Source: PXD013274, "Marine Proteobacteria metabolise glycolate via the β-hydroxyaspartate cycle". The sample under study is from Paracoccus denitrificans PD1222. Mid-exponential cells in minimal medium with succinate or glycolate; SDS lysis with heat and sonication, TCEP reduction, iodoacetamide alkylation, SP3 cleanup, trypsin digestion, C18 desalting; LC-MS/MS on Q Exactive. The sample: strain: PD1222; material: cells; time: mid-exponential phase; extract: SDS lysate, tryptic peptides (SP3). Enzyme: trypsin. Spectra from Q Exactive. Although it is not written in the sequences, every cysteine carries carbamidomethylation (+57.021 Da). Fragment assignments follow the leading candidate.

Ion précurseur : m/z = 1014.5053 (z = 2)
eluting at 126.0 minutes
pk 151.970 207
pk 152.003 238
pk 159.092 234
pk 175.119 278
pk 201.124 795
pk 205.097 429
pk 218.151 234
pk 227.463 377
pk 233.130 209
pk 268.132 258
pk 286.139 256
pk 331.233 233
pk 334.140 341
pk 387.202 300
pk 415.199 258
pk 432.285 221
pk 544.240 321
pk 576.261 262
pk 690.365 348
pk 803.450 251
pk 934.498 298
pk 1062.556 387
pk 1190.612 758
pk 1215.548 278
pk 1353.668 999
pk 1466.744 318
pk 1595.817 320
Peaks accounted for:
y2 +AK 218.151
y3 +I 331.233
y4 +T 432.285
y6 +EE 690.365
y7 +L 803.450
y8 +M 934.498
y9 +Q 1062.556
y10 +Q 1190.612
y11 +Y 1353.668
y12 +L 1466.744
y13 +E 1595.817
b3 +EVG 286.139
b3-H2O 268.132
b4-H2O 415.199
b5-H2O 544.240
a2 201.124
int GF 205.097
int GFE 334.140
Top hit: EVGFELYQQMLEETIAK (confident, 99%)
Mods: none
Chemical formula: C91H142N20O30S
Backbone bonds with an ion: 12 of 16
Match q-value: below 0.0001
Protein match: Transcription-repair-coupling factor (mfd, A1B8N3)
Residues: 972-988
Protein's organism: Paracoccus denitrificans
Measured neutral mass: 2026.996 Da
Residues the ladder does not order: E1-G3, A16-K17